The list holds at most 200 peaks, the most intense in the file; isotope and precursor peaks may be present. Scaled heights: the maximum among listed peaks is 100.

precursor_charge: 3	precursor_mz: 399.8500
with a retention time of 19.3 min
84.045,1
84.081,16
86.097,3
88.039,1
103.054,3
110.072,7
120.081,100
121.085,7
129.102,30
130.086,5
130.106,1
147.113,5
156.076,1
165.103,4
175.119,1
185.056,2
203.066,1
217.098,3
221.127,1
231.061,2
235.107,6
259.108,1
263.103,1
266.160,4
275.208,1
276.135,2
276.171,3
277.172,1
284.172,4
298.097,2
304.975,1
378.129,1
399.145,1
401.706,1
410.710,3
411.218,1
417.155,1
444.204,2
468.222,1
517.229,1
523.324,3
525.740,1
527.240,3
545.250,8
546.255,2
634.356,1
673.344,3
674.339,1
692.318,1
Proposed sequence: FDDFKTC[Carbamidomethyl]HK (99%)
PTMs: carbamidomethylation on C7; Calculated monoisotopic mass: 1196.5284 Da; Mass error: -0.2 ppm; Intensity explained: 88%; Bonds covered: 8 of 8; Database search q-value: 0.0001; Observed mass: 1196.528 Da; Residues whose order the peaks leave open: none
Assignments: 120.081 F immonium; 129.102 y1-H2O; 84.081 K-NH3 immonium; 545.250 y4; 110.072 H immonium; 121.085 F immonium iso1; 235.107 a2; 147.113 y1; 130.086 y1-NH3; 266.160 y2-H2O; 284.172 y2; 276.171 internal FK; 527.240 y4-H2O; 410.710 y6^2+; 673.344 y5; 298.097 internal C[Carbamidomethyl]H; 546.255 y4 iso1; 444.204 y3; 231.061 internal DD; 399.145 internal TC[Carbamidomethyl]H; 203.066 internal DD-CO; 263.103 b2; 517.229 y8-NH3^2+; 277.172 internal FK iso1; 130.106 y1-H2O iso1; 401.706 y6-H2O^2+; 378.129 b3; 88.039 D immonium; 525.740 y8^2+; 468.222 y7^2+

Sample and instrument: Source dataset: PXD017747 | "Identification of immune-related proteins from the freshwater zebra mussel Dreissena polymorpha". The analysed material came from Dreissena polymorpha. Protein digestion was performed with trypsin. Data were collected on Q Exactive HF.